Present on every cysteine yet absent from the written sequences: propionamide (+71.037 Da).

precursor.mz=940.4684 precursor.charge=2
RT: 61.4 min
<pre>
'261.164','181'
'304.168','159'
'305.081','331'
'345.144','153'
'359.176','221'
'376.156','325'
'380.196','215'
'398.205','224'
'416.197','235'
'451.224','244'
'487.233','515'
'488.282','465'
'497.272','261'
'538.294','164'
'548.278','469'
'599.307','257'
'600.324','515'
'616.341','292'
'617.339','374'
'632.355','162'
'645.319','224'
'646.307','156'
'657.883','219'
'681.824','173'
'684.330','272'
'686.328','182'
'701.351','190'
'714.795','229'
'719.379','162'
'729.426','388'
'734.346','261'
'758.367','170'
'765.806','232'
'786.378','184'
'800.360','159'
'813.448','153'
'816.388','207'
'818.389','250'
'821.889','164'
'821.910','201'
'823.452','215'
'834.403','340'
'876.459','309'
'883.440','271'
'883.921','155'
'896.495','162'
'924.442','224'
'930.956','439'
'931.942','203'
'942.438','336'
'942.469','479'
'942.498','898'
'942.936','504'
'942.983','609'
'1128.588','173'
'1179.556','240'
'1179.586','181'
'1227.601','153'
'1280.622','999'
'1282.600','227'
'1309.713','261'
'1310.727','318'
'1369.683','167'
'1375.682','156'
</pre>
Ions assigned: 359.176: b3, 416.197: internal LCQ, 487.233: b4, 488.282: y4, 599.307: y5-NH3, 600.324: b5, 616.341: y5, 684.330: b6-NH3, 729.426: y6, 816.388: b7, 876.459: y7, 931.942: p-NH3 2+, 1179.556: y10, 1280.622: y11, 1375.682: y12-H2O
Candidate sequences:
1. ALCQITDSTM(ox)LQAIER 99%
Modifications: oxidation on M10 | Chemical formula: C77H134N22O28S2 | Calculated monoisotopic mass: 1878.9179 Da | Explained intensity: 29% | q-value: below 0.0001 | Source protein: Coatomer subunit gamma-1 (COPG1, Q9Y678) | Residues: 127-142 | Order not shown by the fragments: A1-C3, S8-T9, A13-R16

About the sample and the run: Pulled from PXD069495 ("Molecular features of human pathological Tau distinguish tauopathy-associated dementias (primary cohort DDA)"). This sample is of Homo sapiens origin. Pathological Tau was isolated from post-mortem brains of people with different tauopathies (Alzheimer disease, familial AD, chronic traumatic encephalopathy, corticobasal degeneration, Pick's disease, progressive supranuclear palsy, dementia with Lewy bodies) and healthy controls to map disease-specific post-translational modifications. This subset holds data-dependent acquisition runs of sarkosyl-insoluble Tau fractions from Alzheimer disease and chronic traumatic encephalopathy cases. Proteolysis was carried out with trypsin. Source instrument: timsTOF Pro.